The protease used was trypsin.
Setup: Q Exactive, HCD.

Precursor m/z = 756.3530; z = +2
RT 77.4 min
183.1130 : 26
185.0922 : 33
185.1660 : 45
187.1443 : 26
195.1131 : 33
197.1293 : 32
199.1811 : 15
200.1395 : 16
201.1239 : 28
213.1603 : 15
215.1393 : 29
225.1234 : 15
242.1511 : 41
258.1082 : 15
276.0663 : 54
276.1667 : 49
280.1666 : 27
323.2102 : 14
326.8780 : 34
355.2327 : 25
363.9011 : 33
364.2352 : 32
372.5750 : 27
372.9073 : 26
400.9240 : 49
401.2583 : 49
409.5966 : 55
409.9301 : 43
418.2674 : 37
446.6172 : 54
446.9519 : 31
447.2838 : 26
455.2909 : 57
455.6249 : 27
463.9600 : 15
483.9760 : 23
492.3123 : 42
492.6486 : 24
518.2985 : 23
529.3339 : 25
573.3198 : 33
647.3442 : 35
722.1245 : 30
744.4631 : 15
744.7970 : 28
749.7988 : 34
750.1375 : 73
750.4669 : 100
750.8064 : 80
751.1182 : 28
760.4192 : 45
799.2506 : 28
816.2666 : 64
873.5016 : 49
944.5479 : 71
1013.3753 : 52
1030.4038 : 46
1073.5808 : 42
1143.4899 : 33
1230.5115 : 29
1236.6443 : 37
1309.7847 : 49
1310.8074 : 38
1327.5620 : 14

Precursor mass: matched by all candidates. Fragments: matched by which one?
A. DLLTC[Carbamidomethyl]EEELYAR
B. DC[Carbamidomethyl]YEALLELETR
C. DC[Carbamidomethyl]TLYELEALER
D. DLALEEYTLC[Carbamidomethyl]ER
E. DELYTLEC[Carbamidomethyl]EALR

Option B, DC[Carbamidomethyl]YEALLELETR.

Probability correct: 90%
Fragment matches: 276.1667 [y2] | 518.2985 [y4] | 647.3442 [y5] | 760.4192 [y6] | 873.5016 [y7] | 944.5479 [y8] | 1073.5808 [y9] | 1236.6443 [y10] | 276.0663 [b2]